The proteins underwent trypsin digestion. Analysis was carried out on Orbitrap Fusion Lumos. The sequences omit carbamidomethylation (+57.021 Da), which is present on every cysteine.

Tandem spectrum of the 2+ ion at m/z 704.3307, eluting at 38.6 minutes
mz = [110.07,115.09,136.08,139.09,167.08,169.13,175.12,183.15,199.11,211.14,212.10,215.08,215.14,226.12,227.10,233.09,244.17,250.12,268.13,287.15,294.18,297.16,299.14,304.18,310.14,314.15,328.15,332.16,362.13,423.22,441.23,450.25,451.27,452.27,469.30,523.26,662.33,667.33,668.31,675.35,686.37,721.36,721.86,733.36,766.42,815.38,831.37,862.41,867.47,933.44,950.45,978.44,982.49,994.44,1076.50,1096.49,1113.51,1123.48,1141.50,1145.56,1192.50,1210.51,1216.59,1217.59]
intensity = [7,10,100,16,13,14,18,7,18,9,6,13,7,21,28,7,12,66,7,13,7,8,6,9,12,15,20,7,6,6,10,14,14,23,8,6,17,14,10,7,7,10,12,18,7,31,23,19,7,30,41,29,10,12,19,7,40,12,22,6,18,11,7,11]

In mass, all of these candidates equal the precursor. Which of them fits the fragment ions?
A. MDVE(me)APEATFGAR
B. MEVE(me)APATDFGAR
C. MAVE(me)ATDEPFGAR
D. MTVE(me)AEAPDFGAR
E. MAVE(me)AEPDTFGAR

Option D.

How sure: 90%
Peak assignments: 175.12 (y1); 215.08 (b2-18); 233.09 (b2); 314.15 (b3-18); 332.16 (b3); 450.25 (y4); 662.33 (y6); 733.36 (y7); 862.41 (y8); 933.44 (y9); 1076.50 (y10)